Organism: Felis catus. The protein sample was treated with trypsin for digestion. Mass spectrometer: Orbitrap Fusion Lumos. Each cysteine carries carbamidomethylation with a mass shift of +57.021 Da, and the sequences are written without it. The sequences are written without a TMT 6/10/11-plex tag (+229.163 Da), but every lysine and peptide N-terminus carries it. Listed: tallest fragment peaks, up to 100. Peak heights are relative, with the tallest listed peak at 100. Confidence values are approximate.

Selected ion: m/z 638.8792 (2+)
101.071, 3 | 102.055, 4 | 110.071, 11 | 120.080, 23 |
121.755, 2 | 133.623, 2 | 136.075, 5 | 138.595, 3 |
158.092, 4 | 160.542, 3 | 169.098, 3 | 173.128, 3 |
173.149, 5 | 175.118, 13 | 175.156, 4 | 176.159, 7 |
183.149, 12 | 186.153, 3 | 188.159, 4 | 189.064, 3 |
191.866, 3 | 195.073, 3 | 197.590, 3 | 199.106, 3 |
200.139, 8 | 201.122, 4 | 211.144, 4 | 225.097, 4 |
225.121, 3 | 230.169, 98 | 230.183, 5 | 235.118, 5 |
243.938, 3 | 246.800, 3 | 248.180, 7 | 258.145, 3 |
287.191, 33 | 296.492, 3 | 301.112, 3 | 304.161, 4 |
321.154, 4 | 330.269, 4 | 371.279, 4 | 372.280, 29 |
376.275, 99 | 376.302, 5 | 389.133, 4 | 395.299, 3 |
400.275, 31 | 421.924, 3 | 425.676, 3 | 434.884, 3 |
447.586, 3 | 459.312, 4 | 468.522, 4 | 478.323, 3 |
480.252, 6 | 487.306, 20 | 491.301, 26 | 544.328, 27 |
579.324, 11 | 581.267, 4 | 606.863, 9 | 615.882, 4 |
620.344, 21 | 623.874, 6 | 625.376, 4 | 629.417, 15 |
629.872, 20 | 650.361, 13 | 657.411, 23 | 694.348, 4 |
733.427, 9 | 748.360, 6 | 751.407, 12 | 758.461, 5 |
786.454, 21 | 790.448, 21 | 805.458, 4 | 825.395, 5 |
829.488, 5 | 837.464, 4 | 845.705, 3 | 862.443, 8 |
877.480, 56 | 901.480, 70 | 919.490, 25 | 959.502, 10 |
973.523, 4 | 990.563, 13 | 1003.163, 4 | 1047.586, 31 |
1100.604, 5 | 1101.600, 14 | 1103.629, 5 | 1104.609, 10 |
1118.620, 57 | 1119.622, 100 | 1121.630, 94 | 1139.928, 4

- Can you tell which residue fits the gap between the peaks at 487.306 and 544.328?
  Difference 57.022, in line with glycine (G) (residue mass 57.021).

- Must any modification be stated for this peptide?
  The answer is no.

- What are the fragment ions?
  y1 (376.275) | whole tag (230.169) | b7 (901.480) | y6 (877.480) | b1 (287.191) | b2 (400.275) | a2 (372.280) | b4 (544.328) | y2 (491.301) | b5 (657.411) | y3 (620.344) | b6 (786.454) | y5 (790.448) | parent-H2O++ (629.872) | b3 (487.306) | a5 (629.417) | y7 (990.563) | y4 (733.427) | a6 (758.461) | Imm-E (102.055) | a3 (459.312) | internal ISG (258.145)

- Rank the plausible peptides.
  GISGIEDK (high, 99%)

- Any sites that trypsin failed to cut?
  No site was missed.

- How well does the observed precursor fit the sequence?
  Calc. m/z 638.8793, error -0.1 ppm.

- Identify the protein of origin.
  Transketolase (TKT, A0ABI7YVR3), residues 310 to 317.